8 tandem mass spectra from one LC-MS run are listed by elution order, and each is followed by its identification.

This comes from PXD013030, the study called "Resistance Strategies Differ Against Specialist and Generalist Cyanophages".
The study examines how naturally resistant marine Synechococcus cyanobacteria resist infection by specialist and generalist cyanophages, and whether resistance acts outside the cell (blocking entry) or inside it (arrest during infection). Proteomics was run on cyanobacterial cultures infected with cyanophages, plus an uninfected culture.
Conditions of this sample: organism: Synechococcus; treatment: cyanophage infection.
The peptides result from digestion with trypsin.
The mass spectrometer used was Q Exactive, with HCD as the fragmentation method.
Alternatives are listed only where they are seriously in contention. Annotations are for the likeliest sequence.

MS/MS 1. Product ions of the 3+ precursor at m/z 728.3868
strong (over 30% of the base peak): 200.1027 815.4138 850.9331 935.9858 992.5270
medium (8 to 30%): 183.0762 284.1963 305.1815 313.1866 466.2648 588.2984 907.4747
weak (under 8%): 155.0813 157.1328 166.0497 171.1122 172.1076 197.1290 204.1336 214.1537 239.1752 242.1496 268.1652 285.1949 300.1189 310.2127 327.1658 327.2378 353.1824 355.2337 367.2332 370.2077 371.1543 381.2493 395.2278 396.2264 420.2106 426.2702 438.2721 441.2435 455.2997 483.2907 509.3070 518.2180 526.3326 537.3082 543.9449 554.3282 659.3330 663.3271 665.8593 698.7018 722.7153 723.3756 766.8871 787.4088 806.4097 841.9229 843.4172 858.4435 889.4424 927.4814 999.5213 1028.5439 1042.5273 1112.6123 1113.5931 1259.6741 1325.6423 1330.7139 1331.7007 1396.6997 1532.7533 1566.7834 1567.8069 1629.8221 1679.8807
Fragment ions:
204.1336 → y_2+ +GK
305.1815 → y_3+ +T
420.2106 → y_4+ +D
588.2984 → y_6+ +PA
659.3330 → y_7+ +A
843.4172 → y_9+ +PS
999.5213 → y_10+ +R
1112.6123 → y_11+ +I
1259.6741 → y_12+ +F
1330.7139 → y_13+ +A
665.8593 → y_13++
723.3756 → y_14++ +D
766.8871 → y_15++ +S
1629.8221 → y_16+ +P
815.4138 → y_16++
850.9331 → y_17++ +A
907.4747 → y_18++ +L
935.9858 → y_19++ +G
992.5270 → y_20++ +L
200.1027 → b_2+ +AQ
313.1866 → b_3+ +L
370.2077 → b_4+ +G
483.2907 → b_5+ +L
554.3282 → b_6+ +A
806.4097 → y_16-H2O++
841.9229 → y_17-H2O++
183.0762 → b_2-NH3+
353.1824 → b_4-NH3+
466.2648 → b_5-NH3+
537.3082 → b_6-NH3+
172.1076 → a_2+
285.1949 → a_3+
455.2997 → a_5+
526.3326 → a_6+
722.7153 → precursor-NH3+++
171.1122 → internal LG
214.1537 → internal QL-CO
242.1496 → internal QL
284.1963 → internal LGL
300.1189 → internal PSD
327.1658 → internal SAPA
355.2337 → internal LGLA
371.1543 → internal APSD
First choice: AQLGLAPSDAFIRPSAPADTGK
Confidence: 0.99
Alternative assignments: none found
Chemical formula: C96H155N27O31
Share of listed intensity explained: 84%
Order not shown by the fragments: A1-Q2, P14-S15, P17-A18, G21-K22

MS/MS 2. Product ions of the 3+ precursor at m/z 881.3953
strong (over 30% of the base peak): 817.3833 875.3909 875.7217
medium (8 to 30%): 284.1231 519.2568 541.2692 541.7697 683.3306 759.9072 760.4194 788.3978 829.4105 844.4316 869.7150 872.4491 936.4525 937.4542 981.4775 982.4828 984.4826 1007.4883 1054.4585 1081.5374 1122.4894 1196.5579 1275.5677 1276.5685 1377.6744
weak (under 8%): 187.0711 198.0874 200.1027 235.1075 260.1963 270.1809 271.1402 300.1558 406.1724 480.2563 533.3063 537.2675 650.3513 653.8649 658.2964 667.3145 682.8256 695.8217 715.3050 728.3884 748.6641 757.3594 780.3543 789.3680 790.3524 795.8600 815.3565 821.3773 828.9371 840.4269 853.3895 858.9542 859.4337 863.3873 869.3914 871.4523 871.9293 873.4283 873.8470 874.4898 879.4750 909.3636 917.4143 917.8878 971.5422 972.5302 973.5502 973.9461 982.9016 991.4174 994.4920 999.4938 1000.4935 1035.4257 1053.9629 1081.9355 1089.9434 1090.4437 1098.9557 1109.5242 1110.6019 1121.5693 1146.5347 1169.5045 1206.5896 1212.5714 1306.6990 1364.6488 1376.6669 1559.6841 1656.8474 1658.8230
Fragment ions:
260.1963 → y_2+ +LK
533.3063 → y_4+ +SW
879.4750 → y_7+ +AFQ
994.4920 → y_8+ +D
1109.5242 → y_9+ +D
1196.5579 → y_10+ +S
667.3145 → y_11++ +H
695.8217 → y_12++ +G
795.8600 → y_14++ +AE
853.3895 → y_15++ +D
917.4143 → y_16++ +Q
973.9461 → y_17++ +L
1053.9629 → y_18++ +C[Carbamidomethyl]
1122.4894 → y_19++ +H
200.1027 → b_2+ +QA
271.1402 → b_3+ +A
917.8878 → b_17++
991.4174 → b_18++ +F
1098.9557 → b_20++ +QS
658.2964 → y_11-H2O++
1035.4257 → b_9-NH3+
715.3050 → b_13-NH3++
873.8470 → b_16-NH3++
909.3636 → b_17-NH3++
982.9016 → b_18-NH3++
1089.9434 → b_20-H2O++
1090.4437 → b_20-NH3++
875.3909 → precursor-H2O+++
875.7217 → precursor-NH3+++
1054.4585 → y_18++ 13C
First choice: QAAQHC[Carbamidomethyl]LQDAEGHSDDAFQSWLK
Confidence: 0.99
Alternative assignments: none found
Chemical formula: C112H164N34O39S
Share of listed intensity explained: 32%
Order not shown by the fragments: Q1-A2, A10-E11, L22-K23

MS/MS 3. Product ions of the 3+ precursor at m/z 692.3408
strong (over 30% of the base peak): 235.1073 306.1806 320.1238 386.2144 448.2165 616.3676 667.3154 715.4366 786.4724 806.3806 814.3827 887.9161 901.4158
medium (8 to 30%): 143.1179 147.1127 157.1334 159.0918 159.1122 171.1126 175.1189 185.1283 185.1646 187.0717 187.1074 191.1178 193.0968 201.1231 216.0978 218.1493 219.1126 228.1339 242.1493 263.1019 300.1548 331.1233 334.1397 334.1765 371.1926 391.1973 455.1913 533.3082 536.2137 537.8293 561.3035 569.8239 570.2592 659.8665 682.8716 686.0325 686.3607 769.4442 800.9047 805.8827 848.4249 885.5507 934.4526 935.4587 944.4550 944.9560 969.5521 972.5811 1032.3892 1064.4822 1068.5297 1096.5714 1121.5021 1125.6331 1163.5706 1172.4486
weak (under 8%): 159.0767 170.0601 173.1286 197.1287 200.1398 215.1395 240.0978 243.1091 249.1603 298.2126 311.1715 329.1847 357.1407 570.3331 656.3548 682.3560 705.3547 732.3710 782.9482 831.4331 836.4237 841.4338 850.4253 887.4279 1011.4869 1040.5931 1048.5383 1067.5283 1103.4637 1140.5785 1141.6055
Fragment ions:
147.1127 → y_1+ +K
218.1493 → y_2+ +A
159.1122 → y_3++ +V
616.3676 → y_6+ +GEL
715.4366 → y_7+ +V
786.4724 → y_8+ +A
885.5507 → y_9+ +V
972.5811 → y_10+ +S
242.1493 → b_3+ +AGL
371.1926 → b_4+ +E
1032.3892 → b_11+
1103.4637 → b_12+ +A
200.1398 → y_2-H2O+
201.1231 → y_2-NH3+
769.4442 → y_8-NH3+
1141.6055 → y_12-NH3+
1172.4486 → b_13-H2O+
First choice: AGLEANGGSC[Carbamidomethyl]DASVAVGELVAK
Confidence: 0.99
Alternative assignments: none found
Chemical formula: C85H143N25O33S
Share of listed intensity explained: 17%
Order not shown by the fragments: A1-L3, A5-D11, G17-L19

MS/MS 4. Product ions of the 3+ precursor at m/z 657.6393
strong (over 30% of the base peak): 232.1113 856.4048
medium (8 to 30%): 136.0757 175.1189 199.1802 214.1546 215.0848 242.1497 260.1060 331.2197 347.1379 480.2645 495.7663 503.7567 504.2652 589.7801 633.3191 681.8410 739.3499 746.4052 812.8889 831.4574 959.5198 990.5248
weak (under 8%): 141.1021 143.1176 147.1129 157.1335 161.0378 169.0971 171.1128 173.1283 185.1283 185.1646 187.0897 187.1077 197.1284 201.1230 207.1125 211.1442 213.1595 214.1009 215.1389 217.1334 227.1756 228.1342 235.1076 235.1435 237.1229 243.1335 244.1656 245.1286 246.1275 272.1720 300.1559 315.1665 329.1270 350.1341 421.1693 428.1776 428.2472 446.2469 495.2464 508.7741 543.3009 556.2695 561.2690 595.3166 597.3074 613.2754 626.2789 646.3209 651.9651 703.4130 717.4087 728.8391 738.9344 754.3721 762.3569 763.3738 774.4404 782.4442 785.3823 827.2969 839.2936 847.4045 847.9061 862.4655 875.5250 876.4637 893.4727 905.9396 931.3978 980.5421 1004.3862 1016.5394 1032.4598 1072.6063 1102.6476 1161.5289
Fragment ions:
175.1189 → y_1+ +R
331.2197 → y_2+ +R
446.2469 → y_3+ +D
561.2690 → y_4+ +D
503.7567 → y_8++
589.7801 → y_10++ +GD
646.3209 → y_11++ +L
681.8410 → y_12++ +A
739.3499 → y_13++ +D
812.8889 → y_14++ +F
856.4048 → y_15++ +S
905.9396 → y_16++ +V
260.1060 → b_2+ +C[Carbamidomethyl]V
347.1379 → b_3+ +S
762.3569 → y_6-NH3+
495.2464 → y_8-NH3++
1161.5289 → y_10-NH3+
847.4045 → y_15-H2O++
329.1270 → b_3-H2O+
232.1113 → a_2+
651.9651 → precursor-NH3+++
143.1176 → internal LG-CO
157.1335 → internal AL-CO
169.0971 → internal VS-H2O
171.1128 → internal LG
185.1283 → internal AL
187.1077 → internal VS
207.1125 → internal SF-CO
228.1342 → internal QV
235.1076 → internal SF
242.1497 → internal ALG
300.1559 → internal DAL
350.1341 → internal SFD
421.1693 → internal SFDA
847.9061 → y_15-H2O++ 13C
First choice: C[Carbamidomethyl]VSFDALGDQVFADDRR
Confidence: 0.99
Alternative assignments: none found
Chemical formula: C83H127N25O29S
Share of listed intensity explained: 53%
Order not shown by the fragments: G8-D9, Q10-A13

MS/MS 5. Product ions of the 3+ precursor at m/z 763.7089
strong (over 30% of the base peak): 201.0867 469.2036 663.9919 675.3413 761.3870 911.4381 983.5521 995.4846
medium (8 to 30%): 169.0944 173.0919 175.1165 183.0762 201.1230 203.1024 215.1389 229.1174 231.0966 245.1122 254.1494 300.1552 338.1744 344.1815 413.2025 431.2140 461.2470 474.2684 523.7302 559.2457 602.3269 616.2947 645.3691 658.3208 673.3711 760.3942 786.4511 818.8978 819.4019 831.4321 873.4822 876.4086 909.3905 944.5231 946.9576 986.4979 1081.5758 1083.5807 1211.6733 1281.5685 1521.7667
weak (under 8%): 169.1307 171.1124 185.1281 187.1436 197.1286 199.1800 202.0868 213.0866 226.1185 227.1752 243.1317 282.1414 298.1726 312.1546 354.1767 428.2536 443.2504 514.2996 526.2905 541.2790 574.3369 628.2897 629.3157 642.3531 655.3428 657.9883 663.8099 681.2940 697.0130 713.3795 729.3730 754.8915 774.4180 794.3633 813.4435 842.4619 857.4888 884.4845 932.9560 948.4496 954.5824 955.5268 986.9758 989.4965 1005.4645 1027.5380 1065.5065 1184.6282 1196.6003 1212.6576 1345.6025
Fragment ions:
175.1165 → y_1+ +R
461.2470 → y_4+ +AQS
645.3691 → y_6+ +AL
760.3942 → y_7+ +D
873.4822 → y_8+ +L
944.5231 → y_9+ +A
1081.5758 → y_10+ +H
1196.6003 → y_11+ +D
655.3428 → y_12++ +L
1521.7667 → y_14+ +PD
761.3870 → y_14++
818.8978 → y_15++ +D
911.4381 → y_17++ +GQ
946.9576 → y_18++ +A
995.4846 → y_19++ +P
663.9919 → y_19+++
697.0130 → y_20+++ +V
201.0867 → b_2+ +EA
300.1552 → b_3+ +V
1345.6025 → b_13+
986.9758 → y_19-NH3++
183.0762 → b_2-H2O+
282.1414 → b_3-H2O+
173.0919 → a_2+
226.1185 → internal PAG
354.1767 → internal PAGQ
469.2036 → internal PAGQD
819.4019 → y_15++ 13C
First choice: EAVPAGQDPDLDHALDALAQSR
Confidence: 0.99
Alternative assignments: none found
Chemical formula: C96H153N29O36
Share of listed intensity explained: 50%
Order not shown by the fragments: E1-A2, G6-Q7, P9-D10, A17-L18, A19-S21

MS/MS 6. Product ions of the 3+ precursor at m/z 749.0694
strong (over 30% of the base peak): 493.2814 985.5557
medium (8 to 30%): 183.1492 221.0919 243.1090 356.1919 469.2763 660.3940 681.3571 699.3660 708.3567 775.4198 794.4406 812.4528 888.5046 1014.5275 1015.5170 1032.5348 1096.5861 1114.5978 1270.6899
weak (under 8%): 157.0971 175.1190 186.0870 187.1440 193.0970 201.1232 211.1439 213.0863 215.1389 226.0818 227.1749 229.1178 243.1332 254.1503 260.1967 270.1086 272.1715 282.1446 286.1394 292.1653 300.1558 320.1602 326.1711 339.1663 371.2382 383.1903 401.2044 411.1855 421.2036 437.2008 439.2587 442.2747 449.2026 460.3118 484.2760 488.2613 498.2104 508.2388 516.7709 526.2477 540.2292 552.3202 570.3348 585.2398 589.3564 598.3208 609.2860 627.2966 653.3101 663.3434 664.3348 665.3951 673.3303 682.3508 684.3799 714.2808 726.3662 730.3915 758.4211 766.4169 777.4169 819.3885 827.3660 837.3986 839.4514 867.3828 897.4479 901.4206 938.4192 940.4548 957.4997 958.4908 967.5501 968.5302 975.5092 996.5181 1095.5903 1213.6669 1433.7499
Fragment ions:
260.1967 → y_2+ +IK
460.3118 → y_4+ +TV
589.3564 → y_5+ +E
660.3940 → y_6+ +A
775.4198 → y_7+ +D
888.5046 → y_8+ +L
985.5557 → y_9+ +P
493.2814 → y_9++
1114.5978 → y_10+ +E
1213.6669 → y_11+ +V
1270.6899 → y_12+ +G
1433.7499 → y_13+ +Y
243.1090 → b_2+ +NQ
356.1919 → b_3+ +L
469.2763 → b_4+ +L
598.3208 → b_5+ +E
699.3660 → b_6+ +T
812.4528 → b_7+ +I
975.5092 → b_8+ +Y
1032.5348 → b_9+ +G
967.5501 → y_9-H2O+
968.5302 → y_9-NH3+
484.2760 → y_9-H2O++
1096.5861 → y_10-H2O+
226.0818 → b_2-NH3+
339.1663 → b_3-NH3+
681.3571 → b_6-H2O+
794.4406 → b_7-H2O+
957.4997 → b_8-H2O+
958.4908 → b_8-NH3+
1014.5275 → b_9-H2O+
1015.5170 → b_9-NH3+
157.0971 → internal GV
183.1492 → internal PL-CO
187.1440 → internal TI-CO
193.0970 → internal YG-CO
201.1232 → internal TV
211.1439 → internal PL
215.1389 → internal TI
221.0919 → internal YG
227.1749 → internal LL
229.1178 → internal VE
243.1332 → internal LE
286.1394 → internal GVE
300.1558 → internal LDA
320.1602 → internal YGV
326.1711 → internal VEP
383.1903 → internal GVEP
401.2044 → internal AETV
449.2026 → internal YGVE
526.2477 → internal PLDAE
627.2966 → internal PLDAET
First choice: NQLLETIYGVEPLDAETVIK
Confidence: 0.99
Alternative assignments: none found
Chemical formula: C101H165N23O34
Share of listed intensity explained: 74%
Order not shown by the fragments: N1-Q2, T17-V18, I19-K20

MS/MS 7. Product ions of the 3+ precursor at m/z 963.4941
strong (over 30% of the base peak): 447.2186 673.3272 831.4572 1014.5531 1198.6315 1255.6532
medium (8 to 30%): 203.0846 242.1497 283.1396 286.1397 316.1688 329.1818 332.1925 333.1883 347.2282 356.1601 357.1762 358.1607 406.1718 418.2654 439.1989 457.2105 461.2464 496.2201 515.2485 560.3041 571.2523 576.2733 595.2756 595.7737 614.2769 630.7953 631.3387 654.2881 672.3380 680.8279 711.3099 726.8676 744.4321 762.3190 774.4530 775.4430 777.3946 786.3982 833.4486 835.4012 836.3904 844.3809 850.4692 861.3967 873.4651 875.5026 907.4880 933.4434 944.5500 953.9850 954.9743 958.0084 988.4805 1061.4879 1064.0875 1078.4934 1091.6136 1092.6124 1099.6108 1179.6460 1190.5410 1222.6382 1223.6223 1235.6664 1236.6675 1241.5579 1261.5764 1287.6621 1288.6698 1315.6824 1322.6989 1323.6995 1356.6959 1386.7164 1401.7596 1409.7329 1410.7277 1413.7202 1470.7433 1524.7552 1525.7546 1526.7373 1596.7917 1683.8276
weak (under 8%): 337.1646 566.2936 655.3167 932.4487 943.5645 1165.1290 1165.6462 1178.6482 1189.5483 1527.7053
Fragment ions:
332.1925 → y_3+ +NAK
943.5645 → y_9+
1288.6698 → y_12+ +TED
1401.7596 → y_13+ +I
850.4692 → y_16++ +GQL
907.4880 → y_17++ +N
958.0084 → y_18++ +T
1014.5531 → y_19++ +L
1064.0875 → y_20++ +V
1099.6108 → y_21++ +A
1165.1290 → y_22++ +M
1222.6382 → y_23++ +D
203.0846 → b_2+ +AM
316.1688 → b_3+ +L
762.3190 → b_7+
861.3967 → b_8+ +V
1189.5483 → b_11+ +LTN
1683.8276 → b_16-H2O+
First choice: AMLEDMAVLTNGQLITEDAGLKLENAK
Confidence: 0.99
Alternative assignments: none found
Chemical formula: C123H210N32O43S2
Share of listed intensity explained: 18%
Order not shown by the fragments: A1-M2, G12-L14, T16-D18, A19-E24, N25-K27

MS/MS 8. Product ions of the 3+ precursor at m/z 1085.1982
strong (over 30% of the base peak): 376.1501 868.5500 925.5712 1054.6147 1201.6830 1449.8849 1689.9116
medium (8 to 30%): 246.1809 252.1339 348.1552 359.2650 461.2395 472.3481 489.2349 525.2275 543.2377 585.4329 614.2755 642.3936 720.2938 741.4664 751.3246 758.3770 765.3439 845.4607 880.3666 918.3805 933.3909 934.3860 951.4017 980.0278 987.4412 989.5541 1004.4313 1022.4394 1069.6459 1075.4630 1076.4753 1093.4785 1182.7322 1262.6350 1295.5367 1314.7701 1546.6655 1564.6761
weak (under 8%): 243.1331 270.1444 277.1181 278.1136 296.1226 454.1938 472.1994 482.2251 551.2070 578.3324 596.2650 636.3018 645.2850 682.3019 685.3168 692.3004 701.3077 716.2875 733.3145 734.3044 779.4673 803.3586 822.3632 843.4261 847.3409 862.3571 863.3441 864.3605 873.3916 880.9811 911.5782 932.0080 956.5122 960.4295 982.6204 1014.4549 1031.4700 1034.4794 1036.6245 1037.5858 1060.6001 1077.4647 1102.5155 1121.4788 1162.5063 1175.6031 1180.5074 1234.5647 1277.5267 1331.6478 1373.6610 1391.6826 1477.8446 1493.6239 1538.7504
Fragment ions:
246.1809 → y_2+ +VK
359.2650 → y_3+ +L
472.3481 → y_4+ +L
585.4329 → y_5+ +L
868.5500 → y_8+ +PGE
925.5712 → y_9+ +G
1054.6147 → y_10+ +E
1201.6830 → y_11+ +F
1314.7701 → y_12+ +I
1689.9116 → y_15+ +PDY
845.4607 → y_15++
880.9811 → y_16++ +A
980.0278 → y_18++ +PT
551.2070 → b_5+
751.3246 → b_7+ +SL
880.3666 → b_8+ +E
951.4017 → b_9+ +A
1022.4394 → b_10+ +A
1093.4785 → b_11+ +A
1180.5074 → b_12+ +S
1295.5367 → b_13+ +D
1564.6761 → b_16+ +PTA
1037.5858 → y_10-NH3+
733.3145 → b_7-H2O+
734.3044 → b_7-NH3+
862.3571 → b_8-H2O+
863.3441 → b_8-NH3+
933.3909 → b_9-H2O+
934.3860 → b_9-NH3+
1004.4313 → b_10-H2O+
1075.4630 → b_11-H2O+
1162.5063 → b_12-H2O+
1277.5267 → b_13-H2O+
1546.6655 → b_16-H2O+
243.1331 → internal LE
252.1339 → internal PTA-H2O
270.1444 → internal PTA
277.1181 → internal FE
278.1136 → internal YN
376.1501 → internal PDY
482.2251 → internal PTAPD
489.2349 → internal PDYI
636.3018 → internal PDYIF
645.2850 → internal PTAPDY
765.3439 → internal PDYIFE
1076.4753 → b_11-H2O+ 13C
First choice: SAYNDSLEAAASDPTAPDYIFEGPGELLLVK
Confidence: 0.99
Alternative assignments: none found
Chemical formula: C146H221N33O51
Share of listed intensity explained: 66%
Order not shown by the fragments: S1-D5, S6-L7, P14-T15, P17-Y19, P24-E26, V30-K31